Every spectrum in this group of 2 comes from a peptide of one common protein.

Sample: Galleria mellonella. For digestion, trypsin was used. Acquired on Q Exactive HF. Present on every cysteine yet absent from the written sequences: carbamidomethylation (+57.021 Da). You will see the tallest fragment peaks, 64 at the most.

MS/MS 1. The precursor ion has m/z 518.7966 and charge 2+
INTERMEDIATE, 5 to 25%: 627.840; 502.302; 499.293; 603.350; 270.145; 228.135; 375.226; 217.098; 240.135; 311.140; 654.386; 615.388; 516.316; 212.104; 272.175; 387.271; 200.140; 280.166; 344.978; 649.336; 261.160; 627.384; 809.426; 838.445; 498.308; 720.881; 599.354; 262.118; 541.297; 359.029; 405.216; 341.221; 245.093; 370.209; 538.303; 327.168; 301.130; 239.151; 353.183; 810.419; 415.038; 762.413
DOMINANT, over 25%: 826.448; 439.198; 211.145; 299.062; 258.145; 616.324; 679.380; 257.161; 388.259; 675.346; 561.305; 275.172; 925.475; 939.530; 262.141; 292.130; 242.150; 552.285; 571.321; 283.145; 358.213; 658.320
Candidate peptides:
* PIFYQLQK (prob. 0.99)
Fragment assignments: 275.172 -> y2 | 388.259 -> y3 | 516.316 -> y4 | 679.380 -> y5 | 826.448 -> y6 | 939.530 -> y7 | 211.145 -> b2 | 358.213 -> b3 | 649.336 -> b5 | 762.413 -> b6 | 257.161 -> y2-H2O | 258.145 -> y2-NH3 | 498.308 -> y4-H2O | 499.293 -> y4-NH3 | 809.426 -> y6-NH3 | 405.216 -> y6-NH3²⁺ | 370.209 -> internal QLQ | 439.198 -> internal FYQ | 552.285 -> internal IFYQ

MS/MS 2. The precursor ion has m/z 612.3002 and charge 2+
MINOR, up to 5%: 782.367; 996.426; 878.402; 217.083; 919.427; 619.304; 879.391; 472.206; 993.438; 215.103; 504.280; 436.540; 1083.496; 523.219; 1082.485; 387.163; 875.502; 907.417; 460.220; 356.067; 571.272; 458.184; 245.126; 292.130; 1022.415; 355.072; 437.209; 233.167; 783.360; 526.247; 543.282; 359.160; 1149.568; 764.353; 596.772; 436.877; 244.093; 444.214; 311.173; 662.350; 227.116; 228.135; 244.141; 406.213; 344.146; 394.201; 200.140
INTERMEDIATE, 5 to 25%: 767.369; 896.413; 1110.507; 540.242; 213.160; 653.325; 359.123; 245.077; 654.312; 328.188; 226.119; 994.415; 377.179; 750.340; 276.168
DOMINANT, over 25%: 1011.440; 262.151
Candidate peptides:
* IVDENIYDSR (prob. 0.99)
Fragment assignments: 262.151 -> y2 | 377.179 -> y3 | 540.242 -> y4 | 653.325 -> y5 | 767.369 -> y6 | 896.413 -> y7 | 1011.440 -> y8 | 1110.507 -> y9 | 213.160 -> b2 | 328.188 -> b3 | 571.272 -> b5 | 244.141 -> y2-H2O | 245.126 -> y2-NH3 | 523.219 -> y4-NH3 | 750.340 -> y6-NH3 | 878.402 -> y7-H2O | 879.391 -> y7-NH3 | 993.438 -> y8-H2O | 994.415 -> y8-NH3 | 543.282 -> a5 | 200.140 -> internal NI-CO | 215.103 -> internal VD | 217.083 -> internal DE-CO | 228.135 -> internal NI | 244.093 -> internal EN | 245.077 -> internal DE | 344.146 -> internal VDE | 359.123 -> internal DEN | 472.206 -> internal DENI

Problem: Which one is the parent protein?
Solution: Basic juvenile hormone-suppressible protein 2-like (LOC113516016, A0A6J1WMG8).

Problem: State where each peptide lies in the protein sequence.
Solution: IVDENIYDSR (203-212), PIFYQLQK (429-436).

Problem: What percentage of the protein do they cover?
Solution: 18 of the 754 residues, or 2%.